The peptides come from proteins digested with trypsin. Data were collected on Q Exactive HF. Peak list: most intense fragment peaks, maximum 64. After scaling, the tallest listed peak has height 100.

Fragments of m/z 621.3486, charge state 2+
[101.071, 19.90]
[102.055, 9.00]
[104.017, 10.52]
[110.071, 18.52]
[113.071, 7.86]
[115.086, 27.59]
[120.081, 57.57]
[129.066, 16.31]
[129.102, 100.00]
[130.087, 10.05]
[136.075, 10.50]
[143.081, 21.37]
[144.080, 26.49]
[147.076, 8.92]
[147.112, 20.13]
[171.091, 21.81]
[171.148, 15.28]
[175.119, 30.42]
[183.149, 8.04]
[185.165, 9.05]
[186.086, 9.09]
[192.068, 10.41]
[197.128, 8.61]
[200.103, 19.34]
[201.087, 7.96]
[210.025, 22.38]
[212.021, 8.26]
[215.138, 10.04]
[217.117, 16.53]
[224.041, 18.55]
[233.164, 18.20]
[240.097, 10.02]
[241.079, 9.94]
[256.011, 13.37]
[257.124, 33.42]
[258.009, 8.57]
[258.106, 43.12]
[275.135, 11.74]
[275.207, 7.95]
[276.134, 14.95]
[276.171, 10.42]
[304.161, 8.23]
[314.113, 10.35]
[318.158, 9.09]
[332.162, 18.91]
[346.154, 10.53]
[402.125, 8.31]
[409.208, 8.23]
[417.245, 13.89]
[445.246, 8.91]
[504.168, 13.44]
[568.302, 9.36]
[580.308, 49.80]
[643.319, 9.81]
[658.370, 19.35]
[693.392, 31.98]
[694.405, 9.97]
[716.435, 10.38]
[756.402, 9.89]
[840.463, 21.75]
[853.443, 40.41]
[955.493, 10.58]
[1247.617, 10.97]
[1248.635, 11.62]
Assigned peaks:
y1 147.112
y3 409.208
y7 853.443
b7++ 417.245
y1-H2O 129.102
y1-NH3 130.087
a2 233.164
Imm-F 120.081
Imm-Y 136.075
Putative IDs:
- LFKPYALFDK [0.90]
Mods: none
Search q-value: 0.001
Precursor neutral mass: 1240.683 Da
Order not fixed by the main ion series: L1-K3, P4-L7, F8-D9
Looks chimeric with: DGNDFIYIER/2 at m/z 621.29, with y1 175.119, y2 304.161, b4 402.125, y4 580.308, y5 693.392, y6 840.463